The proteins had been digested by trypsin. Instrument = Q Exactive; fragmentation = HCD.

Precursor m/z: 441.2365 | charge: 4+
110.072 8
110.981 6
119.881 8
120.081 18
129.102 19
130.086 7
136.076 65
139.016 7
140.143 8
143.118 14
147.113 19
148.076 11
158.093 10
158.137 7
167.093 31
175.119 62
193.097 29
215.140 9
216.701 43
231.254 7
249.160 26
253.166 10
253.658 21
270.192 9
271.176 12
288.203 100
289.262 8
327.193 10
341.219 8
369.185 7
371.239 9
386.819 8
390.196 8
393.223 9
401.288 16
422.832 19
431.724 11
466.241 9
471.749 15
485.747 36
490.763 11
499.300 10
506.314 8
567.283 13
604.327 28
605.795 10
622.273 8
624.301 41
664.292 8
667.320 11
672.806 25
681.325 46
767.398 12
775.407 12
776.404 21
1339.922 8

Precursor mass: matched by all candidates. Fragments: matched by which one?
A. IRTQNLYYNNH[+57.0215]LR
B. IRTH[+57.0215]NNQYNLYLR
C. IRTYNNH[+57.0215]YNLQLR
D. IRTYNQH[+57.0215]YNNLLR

D, that is, IRTYNQH[+57.0215]YNNLLR.

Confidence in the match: probable, 90%
Labelled peaks:
288.203,y2
136.076,Y immonium
175.119,y1
681.325,b10(2+)
624.301,b9(2+)
485.747,b7(2+)
672.806,b10-NH3(2+)
776.404,b6
401.288,y3
567.283,b8(2+)
271.176,y2-NH3
775.407,y6-NH3
253.166,b2-NH3
158.093,y1-NH3
371.239,b3
270.192,b2
341.219,int NLL
110.072,H immonium